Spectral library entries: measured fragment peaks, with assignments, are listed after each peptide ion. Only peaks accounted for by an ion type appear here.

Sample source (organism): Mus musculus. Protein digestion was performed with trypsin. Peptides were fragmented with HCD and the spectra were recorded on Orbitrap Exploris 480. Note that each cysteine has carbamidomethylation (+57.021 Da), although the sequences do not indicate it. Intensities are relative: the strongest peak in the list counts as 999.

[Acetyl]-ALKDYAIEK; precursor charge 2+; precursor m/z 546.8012
129.102   999 "y1-H2O"
130.086   244 "y1-NH3"
136.076   50 "imm(Y)"
147.113   398 "y1"
258.145   213 "y2-H2O"
276.154   170 "y2"
350.134   182 "internal DYA"
357.215   37 "internal LKD"
389.239   65 "y3"
425.221   59 "y7-NH3²⁺"
433.734   109 "y7²⁺"
452.254   35 "b4-H2O"
460.279   67 "y4"
463.215   51 "internal DYAI"
470.261   133 "b4"
478.229   73 "internal KDYA"
490.279   51 "y8²⁺"
623.340   115 "y5"
633.325   75 "b5"
704.366   119 "b6"
720.357   52 "y6-H2O"
738.367   316 "y6"
866.460   201 "y7"
Conf.: very high, 99%